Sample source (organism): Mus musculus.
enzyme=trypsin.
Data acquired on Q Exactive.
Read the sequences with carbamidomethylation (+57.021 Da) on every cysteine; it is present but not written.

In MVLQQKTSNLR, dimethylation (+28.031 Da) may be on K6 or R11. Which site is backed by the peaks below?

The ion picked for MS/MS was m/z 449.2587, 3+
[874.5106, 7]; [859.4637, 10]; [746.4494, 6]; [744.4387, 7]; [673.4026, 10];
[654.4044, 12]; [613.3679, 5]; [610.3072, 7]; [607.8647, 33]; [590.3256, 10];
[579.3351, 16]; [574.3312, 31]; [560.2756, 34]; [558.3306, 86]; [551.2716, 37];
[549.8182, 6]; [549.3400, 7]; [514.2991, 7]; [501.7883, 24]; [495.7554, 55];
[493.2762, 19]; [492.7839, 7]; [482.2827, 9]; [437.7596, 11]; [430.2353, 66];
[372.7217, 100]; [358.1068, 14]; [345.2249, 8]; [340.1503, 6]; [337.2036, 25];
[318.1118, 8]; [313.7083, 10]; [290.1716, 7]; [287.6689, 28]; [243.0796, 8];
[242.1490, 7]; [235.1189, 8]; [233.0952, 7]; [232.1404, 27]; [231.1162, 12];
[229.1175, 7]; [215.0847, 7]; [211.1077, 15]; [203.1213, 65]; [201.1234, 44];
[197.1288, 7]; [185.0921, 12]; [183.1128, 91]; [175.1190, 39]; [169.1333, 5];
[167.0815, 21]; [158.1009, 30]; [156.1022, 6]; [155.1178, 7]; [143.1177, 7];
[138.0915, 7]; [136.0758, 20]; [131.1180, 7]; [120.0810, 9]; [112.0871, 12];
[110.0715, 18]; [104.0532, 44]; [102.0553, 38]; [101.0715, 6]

The modification lies on K6, hence MVLQQK(+28.03)TSNLR. The ion evidence from y1 at 175.1190 and y5 at 590.3256 matches a modified K6 and not a modification on R11.

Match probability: 90%
Peak assignments:
m/z 101.0715: immonium Q
m/z 104.0532: immonium M
m/z 112.0871: immonium R-NH3
m/z 175.1190: y1
m/z 203.1213: a2
m/z 231.1162: b2
m/z 437.7596: y7++
m/z 492.7839: y8-H2O++
m/z 493.2762: y8-NH3++
m/z 501.7883: y8++
m/z 514.2991: internal-QQK(+28.03)T
m/z 549.8182: y9-NH3++
m/z 558.3306: y9++
m/z 590.3256: y5
m/z 607.8647: y10++
m/z 746.4494: y6
m/z 874.5106: y7